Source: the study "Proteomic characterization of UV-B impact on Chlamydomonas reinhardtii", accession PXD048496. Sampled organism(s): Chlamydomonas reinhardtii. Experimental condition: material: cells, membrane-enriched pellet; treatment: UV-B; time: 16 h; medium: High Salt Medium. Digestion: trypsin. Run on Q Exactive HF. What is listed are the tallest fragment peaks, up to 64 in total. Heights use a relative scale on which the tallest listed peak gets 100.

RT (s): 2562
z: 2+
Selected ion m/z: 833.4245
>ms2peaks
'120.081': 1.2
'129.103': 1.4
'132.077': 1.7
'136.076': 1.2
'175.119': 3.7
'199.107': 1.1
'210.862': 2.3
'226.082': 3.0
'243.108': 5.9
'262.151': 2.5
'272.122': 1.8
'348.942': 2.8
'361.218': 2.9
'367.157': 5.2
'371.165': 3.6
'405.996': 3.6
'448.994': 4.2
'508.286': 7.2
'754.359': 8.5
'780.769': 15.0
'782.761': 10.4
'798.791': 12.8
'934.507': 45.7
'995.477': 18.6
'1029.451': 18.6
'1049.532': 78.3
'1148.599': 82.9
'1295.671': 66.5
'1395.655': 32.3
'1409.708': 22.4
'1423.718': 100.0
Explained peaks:
- 175.119: y1 +R
- 262.151: y2 +S
- 361.218: y3 +V
- 508.286: y4 +F
- 934.507: y8
- 1049.532: y9 +D
- 1148.599: y10 +V
- 1295.671: y11 +F
- 1423.718: y13 +GA
- 243.108: b2 +NQ
- 371.165: b4 +GA
- 226.082: b2-NH3
- 272.122: int. VDG
- 120.081: imm. F
Candidate: NQGAFVDGQQIFVSR
Assignment confidence: 0.99
Competing matches: none
Modifications: none | Precursor mass error: +4.4 ppm | Matched intensity: 71% | Cleavages seen: 9 of 14 | Source protein: Inositol-1-monophosphatase (CHLRE_02g085900v5, A8I8K4) | Taxon: Chlamydomonas reinhardtii | Measured neutral mass: 1664.834 Da | Residues whose order the peaks leave open: N1-Q2, G3-A4, G8-I11